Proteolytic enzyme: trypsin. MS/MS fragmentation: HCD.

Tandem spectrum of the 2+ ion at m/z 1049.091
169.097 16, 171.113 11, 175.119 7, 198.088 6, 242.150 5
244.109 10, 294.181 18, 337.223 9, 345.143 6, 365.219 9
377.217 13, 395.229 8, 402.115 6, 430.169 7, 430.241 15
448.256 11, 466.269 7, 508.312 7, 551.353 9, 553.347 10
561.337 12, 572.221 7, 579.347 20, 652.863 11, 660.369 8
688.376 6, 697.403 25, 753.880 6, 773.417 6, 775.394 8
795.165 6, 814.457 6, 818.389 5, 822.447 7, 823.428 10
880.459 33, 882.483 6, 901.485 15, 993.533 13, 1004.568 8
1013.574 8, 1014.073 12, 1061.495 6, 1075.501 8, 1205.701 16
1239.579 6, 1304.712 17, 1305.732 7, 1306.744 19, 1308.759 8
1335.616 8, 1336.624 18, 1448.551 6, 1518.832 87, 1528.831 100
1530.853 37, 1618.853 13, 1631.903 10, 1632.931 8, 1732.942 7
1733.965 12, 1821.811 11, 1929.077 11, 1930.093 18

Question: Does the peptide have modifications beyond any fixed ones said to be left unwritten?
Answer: Nope.

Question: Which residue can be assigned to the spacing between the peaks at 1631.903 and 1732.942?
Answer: The peaks are 101.039 apart, matching threonine (T) with residue mass 101.048.

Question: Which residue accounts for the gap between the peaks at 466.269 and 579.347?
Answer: gap=113.078; residue=leucine or isoleucine (L/I); residue mass=113.084

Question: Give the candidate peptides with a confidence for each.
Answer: APPVTLPDTPNIALPAVPASR [0.99]

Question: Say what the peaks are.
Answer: b2 = 169.097, y1 = 175.119, int. PPV = 294.181, a4 = 337.223, b4 = 365.219, int. PPVT = 395.229, y4 = 430.241, b5-H2O = 448.256, b5 = 466.269, int. PPVTL = 508.312, a6 = 551.353, b6-H2O = 561.337, b6 = 579.347, y7 = 697.403, b8-H2O = 773.417, y20-H2O^2 = 1004.568, y20^2 = 1013.574, y20^2 13C = 1014.073, y12 = 1205.701, y13 = 1306.744, y15 = 1518.832, y16 = 1631.903, y17 = 1732.942, y19 = 1929.077, y19 13C = 1930.093